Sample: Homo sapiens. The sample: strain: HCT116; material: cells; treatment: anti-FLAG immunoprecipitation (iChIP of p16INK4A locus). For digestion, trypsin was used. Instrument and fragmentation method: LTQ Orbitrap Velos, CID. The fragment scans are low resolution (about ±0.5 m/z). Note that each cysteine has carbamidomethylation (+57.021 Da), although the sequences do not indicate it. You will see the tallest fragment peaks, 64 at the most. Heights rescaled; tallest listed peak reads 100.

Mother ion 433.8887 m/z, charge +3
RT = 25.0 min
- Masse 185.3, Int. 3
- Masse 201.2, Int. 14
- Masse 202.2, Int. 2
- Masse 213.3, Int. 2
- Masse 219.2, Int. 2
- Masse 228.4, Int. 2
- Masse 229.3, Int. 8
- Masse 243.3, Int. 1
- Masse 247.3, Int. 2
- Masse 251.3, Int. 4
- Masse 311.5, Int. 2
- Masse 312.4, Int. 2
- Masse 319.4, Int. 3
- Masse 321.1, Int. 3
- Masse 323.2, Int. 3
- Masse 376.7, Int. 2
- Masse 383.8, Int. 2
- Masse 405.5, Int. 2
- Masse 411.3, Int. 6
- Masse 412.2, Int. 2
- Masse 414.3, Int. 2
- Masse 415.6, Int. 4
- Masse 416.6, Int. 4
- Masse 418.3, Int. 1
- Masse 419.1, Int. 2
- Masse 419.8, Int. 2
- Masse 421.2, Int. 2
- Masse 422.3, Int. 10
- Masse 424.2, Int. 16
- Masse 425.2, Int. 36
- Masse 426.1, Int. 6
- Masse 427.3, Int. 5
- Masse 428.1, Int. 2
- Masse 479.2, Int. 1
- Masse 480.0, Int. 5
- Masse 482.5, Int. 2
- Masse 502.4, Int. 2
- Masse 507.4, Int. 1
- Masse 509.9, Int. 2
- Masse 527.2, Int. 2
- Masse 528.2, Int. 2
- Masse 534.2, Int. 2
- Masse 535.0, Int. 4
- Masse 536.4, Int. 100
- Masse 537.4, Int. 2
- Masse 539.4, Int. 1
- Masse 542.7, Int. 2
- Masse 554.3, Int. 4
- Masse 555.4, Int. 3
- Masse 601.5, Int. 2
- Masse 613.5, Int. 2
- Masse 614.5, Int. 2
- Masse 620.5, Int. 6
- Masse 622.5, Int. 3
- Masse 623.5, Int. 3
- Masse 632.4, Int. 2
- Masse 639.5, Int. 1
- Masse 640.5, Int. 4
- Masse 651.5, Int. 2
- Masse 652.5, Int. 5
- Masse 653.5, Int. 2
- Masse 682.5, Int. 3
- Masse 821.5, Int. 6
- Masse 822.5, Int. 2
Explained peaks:
536.4: y9++
201.2: a2
229.3: b2
821.5: y7
480.0: y8++
319.4: y5++
509.9: b9++
822.5: y7 iso1
Putative IDs:
  DLLHPSPEEEK(+6) (uncertain, 60%)
  PQNEYIELHR selected as M+1 (outside chance, 10%)
The fragments do not clearly separate these candidates.